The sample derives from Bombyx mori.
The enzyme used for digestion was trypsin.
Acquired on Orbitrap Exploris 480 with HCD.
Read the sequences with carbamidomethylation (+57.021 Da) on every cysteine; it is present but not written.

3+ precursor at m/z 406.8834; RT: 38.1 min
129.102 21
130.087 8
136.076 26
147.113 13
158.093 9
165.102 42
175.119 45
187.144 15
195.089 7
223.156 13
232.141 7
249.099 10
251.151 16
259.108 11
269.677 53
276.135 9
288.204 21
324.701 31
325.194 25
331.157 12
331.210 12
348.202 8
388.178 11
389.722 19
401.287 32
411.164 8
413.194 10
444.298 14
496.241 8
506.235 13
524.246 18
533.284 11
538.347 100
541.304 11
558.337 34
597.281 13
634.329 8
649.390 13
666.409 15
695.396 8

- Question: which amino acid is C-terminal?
  It is arginine (R).

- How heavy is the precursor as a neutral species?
  It comes to 1217.628 Da, via (m/z − 1.00728) × 3.

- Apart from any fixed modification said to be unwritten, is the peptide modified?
  None to report.

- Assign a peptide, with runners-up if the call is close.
  HGESLHNLVGR
How sure: firm

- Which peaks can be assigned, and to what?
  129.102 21 none
130.087 8 none
136.076 26 none
147.113 13 none
158.093 9 y1-NH3
165.102 42 none
175.119 45 y1
187.144 15 none
195.089 7 b2
223.156 13 none
232.141 7 y2
249.099 10 none
251.151 16 none
259.108 11 none
269.677 53 none
276.135 9 none
288.204 21 none
324.701 31 none
325.194 25 none
331.157 12 b6²⁺
331.210 12 y3
348.202 8 y6²⁺
388.178 11 b7²⁺
389.722 19 none
401.287 32 none
411.164 8 b4
413.194 10 none
444.298 14 y4
496.241 8 none
506.235 13 b5-H2O
524.246 18 b5
533.284 11 none
538.347 100 none
541.304 11 none
558.337 34 y5
597.281 13 none
634.329 8 none
649.390 13 none
666.409 15 none
695.396 8 y6

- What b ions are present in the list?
  b2, b4, b5, b6 and b7.

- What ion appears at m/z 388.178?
  It is b7²⁺ at m/z 388.178: the first 7 residues (HGESLHN), charge 2+.

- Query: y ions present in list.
  y1, y2, y3, y4, y5 and y6.